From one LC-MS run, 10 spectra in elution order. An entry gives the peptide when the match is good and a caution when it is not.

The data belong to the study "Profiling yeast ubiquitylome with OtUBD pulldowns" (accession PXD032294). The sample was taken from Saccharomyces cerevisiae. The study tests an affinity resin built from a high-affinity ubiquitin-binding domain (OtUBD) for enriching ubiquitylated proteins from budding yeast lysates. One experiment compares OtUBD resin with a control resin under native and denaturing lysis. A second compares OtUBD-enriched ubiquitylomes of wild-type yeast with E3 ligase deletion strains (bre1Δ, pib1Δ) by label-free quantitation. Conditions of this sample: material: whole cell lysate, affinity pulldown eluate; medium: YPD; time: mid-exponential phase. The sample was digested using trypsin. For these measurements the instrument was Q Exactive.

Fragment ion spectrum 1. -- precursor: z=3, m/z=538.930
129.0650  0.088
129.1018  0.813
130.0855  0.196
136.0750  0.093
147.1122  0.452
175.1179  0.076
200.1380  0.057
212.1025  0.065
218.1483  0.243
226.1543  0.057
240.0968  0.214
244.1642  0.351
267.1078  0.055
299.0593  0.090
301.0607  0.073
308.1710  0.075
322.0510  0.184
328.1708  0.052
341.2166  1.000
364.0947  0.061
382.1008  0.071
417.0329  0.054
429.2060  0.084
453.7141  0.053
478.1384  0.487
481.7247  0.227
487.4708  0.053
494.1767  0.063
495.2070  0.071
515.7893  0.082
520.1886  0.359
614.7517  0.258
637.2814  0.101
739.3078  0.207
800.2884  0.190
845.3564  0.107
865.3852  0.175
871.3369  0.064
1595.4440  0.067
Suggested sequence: no peptide assigned

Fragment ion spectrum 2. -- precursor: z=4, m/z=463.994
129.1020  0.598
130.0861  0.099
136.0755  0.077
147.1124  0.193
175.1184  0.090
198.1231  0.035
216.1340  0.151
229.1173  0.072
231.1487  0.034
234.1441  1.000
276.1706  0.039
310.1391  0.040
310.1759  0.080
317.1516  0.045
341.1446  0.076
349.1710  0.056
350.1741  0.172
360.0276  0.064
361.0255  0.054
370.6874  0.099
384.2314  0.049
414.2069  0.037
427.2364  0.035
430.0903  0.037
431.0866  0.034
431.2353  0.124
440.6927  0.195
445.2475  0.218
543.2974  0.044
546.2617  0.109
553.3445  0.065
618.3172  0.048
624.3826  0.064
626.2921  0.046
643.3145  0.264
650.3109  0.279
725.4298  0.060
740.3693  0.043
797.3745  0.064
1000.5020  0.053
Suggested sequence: unidentified

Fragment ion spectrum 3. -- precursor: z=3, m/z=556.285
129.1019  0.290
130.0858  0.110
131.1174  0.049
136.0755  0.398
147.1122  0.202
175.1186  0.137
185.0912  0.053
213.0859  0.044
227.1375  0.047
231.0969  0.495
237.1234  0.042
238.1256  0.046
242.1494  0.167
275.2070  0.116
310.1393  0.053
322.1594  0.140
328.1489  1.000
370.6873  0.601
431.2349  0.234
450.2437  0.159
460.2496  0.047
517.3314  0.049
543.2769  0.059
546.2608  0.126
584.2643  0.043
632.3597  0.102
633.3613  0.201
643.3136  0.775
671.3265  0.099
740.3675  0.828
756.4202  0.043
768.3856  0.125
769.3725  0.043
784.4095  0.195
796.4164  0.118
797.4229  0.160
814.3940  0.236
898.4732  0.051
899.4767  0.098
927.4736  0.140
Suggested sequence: not identified

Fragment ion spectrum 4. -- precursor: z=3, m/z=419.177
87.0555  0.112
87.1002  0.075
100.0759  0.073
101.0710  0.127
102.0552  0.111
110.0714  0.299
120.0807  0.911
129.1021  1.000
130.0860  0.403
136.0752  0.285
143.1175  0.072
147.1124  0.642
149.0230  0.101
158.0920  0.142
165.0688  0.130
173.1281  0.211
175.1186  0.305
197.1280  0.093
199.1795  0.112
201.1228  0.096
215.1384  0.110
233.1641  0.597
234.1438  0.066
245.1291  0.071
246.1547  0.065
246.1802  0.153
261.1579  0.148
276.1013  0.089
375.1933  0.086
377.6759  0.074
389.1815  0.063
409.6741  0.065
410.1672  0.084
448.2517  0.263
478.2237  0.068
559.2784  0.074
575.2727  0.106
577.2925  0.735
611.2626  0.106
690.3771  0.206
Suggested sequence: unidentified

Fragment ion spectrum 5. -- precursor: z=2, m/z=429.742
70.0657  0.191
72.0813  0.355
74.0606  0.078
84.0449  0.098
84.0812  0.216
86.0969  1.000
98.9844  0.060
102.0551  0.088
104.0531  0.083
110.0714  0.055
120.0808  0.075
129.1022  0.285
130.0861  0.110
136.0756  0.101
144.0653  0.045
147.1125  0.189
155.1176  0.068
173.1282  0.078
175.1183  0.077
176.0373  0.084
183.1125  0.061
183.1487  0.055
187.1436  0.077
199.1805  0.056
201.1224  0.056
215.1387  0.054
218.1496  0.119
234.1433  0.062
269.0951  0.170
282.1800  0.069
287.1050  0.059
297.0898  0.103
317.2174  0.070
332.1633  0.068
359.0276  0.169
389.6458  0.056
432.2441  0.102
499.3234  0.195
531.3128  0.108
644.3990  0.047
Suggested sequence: no peptide assigned

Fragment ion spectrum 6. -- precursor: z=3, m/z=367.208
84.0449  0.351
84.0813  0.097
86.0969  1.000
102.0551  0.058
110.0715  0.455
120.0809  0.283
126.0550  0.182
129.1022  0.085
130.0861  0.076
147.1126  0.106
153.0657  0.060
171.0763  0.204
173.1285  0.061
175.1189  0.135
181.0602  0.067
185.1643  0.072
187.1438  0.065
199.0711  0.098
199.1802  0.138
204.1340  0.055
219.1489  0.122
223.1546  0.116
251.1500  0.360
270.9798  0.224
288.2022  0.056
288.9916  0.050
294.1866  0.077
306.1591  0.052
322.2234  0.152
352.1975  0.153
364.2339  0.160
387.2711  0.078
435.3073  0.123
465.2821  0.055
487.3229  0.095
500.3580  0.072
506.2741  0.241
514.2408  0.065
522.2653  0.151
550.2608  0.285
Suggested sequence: no peptide assigned

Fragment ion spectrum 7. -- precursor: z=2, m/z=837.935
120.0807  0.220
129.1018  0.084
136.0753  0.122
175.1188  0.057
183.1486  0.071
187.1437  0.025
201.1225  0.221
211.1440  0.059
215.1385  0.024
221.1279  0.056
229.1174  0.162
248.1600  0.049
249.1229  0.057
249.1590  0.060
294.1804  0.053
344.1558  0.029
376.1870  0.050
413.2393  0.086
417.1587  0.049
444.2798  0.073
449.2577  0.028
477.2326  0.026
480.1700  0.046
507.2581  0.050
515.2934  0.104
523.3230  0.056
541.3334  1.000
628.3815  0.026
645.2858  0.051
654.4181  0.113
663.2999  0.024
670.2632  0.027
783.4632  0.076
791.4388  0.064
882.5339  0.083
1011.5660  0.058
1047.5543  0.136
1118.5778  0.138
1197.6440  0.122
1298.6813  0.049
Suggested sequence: no confident match

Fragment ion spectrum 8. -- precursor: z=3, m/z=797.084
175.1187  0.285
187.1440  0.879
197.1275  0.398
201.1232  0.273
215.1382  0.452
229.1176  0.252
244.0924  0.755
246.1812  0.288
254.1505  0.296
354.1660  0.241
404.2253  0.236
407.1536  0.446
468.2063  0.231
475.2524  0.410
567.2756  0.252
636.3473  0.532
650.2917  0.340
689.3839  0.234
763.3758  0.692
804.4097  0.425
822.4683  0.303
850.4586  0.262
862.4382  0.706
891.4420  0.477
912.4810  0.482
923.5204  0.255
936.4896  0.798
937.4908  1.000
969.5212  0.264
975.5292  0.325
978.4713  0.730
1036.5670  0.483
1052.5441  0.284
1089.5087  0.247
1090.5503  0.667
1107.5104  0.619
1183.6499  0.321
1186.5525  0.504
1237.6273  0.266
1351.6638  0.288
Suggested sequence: not identified

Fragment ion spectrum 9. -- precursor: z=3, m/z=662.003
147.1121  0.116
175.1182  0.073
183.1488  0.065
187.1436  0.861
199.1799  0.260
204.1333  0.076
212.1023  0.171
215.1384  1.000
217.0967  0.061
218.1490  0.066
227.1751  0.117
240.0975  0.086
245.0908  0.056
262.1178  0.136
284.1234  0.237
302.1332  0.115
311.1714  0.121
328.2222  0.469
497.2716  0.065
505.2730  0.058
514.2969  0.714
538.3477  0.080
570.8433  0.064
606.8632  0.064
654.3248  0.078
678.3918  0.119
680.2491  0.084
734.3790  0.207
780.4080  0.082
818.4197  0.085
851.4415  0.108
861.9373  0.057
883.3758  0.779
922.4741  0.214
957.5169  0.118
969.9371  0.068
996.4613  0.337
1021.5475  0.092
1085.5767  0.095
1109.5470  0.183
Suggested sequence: FNSPIEISMRDESFLAK
ID confidence: 65%
Annotation: 147.1121 y1, 218.1490 y2, 245.0908 b2-NH3, 262.1178 b2, 818.4197 y14++, 861.9373 y15++

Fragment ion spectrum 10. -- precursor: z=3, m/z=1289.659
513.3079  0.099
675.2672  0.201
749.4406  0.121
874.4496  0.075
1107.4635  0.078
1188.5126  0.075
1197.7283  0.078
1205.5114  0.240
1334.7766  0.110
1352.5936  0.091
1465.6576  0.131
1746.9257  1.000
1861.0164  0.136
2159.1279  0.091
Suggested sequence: YPGEGGNPGYNVFINDSLILPSDNPLNFLHVQPLR
ID confidence: 60%
Annotation: 513.3079 y4, 675.2672 b7, 749.4406 y6, 1205.5114 b12, 1352.5936 b13, 1465.6576 b14, 1746.9257 y15